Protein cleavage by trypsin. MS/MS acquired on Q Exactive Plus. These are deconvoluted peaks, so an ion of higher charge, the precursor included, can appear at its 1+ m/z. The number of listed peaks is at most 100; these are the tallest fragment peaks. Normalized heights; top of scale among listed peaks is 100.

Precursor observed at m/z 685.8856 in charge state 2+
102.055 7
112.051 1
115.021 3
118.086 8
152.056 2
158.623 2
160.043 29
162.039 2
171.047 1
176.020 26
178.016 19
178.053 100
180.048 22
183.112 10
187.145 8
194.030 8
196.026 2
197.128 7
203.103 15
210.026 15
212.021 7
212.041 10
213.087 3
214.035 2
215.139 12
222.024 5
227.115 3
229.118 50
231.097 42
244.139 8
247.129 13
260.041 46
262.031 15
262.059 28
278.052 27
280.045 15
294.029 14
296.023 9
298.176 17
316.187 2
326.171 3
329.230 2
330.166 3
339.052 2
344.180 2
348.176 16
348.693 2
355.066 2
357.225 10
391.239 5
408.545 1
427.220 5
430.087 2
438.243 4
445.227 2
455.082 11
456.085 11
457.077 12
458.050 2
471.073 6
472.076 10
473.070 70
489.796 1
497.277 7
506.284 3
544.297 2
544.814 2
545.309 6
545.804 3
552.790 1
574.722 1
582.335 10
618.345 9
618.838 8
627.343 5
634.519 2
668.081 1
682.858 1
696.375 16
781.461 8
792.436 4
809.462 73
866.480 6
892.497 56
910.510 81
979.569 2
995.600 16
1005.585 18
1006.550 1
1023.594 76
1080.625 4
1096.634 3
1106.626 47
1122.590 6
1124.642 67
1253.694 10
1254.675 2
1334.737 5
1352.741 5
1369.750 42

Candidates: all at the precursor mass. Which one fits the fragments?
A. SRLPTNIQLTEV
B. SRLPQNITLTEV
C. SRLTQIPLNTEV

Answer: B, SRLPQNITLTEV. Ion types: b and y; matched: 10 for A, 14 for B and 9 for C.

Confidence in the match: high
What each peak is:
118.086 y1
247.129 y2
348.176 y3
244.139 b2
357.225 b3
582.335 b5
696.375 b6
348.693 b6(2+)
809.462 b7
910.510 b8
1023.594 b9
1124.642 b10
1253.694 b11
627.343 b11(2+)
229.118 y2-H2O
330.166 y3-H2O
544.297 y5-H2O
227.115 b2-NH3
792.436 b7-NH3
892.497 b8-H2O
1005.585 b9-H2O
1106.626 b10-H2O
618.345 b11-H2O(2+)
618.838 b11-NH3(2+)
329.230 a3
995.600 a9
187.145 int(IT-CO)
197.128 int(IT-H2O)
203.103 int(TE-CO)
213.087 int(TE-H2O)
215.139 int(IT)
231.097 int(TE)
298.176 int(TLT-H2O)
316.187 int(TLT)
326.171 int(LTE-H2O)
344.180 int(LTE)
445.227 int(TLTE)
102.055 imm E